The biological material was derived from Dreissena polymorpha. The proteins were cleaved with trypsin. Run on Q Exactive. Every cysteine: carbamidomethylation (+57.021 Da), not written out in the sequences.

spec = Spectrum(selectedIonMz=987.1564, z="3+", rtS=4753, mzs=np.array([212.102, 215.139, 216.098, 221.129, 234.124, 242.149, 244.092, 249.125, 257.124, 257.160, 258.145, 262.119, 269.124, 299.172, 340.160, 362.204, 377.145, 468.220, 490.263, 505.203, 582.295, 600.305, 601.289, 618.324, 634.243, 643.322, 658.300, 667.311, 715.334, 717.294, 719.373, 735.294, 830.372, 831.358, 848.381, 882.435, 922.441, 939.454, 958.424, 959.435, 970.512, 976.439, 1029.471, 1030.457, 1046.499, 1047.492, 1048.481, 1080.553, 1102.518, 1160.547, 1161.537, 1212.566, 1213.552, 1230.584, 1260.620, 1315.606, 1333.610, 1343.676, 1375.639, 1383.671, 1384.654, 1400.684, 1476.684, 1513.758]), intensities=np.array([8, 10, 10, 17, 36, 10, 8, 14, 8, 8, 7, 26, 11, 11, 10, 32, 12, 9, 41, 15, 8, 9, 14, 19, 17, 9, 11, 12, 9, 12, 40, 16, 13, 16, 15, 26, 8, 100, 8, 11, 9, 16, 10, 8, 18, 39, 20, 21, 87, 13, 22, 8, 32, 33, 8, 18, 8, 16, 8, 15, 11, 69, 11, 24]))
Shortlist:
- NFDQETLQAGQTLIGLQYGYTQGASQK - almost certain
Modifications: none | Chemical formula: C129H199N35O45 | Precursor mass error: +3.9 ppm | Matched intensity: 78% | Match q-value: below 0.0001 | Protein: Transgelin (DPMN_103316, A0A9D4H5V8) | Precursor neutral mass: 2958.447 Da | Order not fixed by the main ion series: N1-F2, G10-T12, G23-A24, S25-K27
Explained peaks:
362.204,y3
490.263,y5
618.324,y6
719.373,y7
882.435,y8
939.454,y9
1102.518,y10
1230.584,y11
1343.676,y12
1400.684,y13
1513.758,y14
262.119,b2
377.145,b3
505.203,b4
634.243,b5
735.294,b6
848.381,b7
976.439,b8
1047.492,b9
1333.610,b12
257.160,y2-H2O
258.145,y2-NH3
600.305,y6-H2O
601.289,y6-NH3
922.441,y9-NH3
1212.566,y11-H2O
1213.552,y11-NH3
1383.671,y13-NH3
717.294,b6-H2O
830.372,b7-H2O
831.358,b7-NH3
958.424,b8-H2O
1029.471,b9-H2O
1030.457,b9-NH3
1315.606,b12-H2O
234.124,a2
215.139,internal TL
216.098,internal SQ
242.149,internal LQ
244.092,internal DQ
257.124,internal QAG
299.172,internal GLQ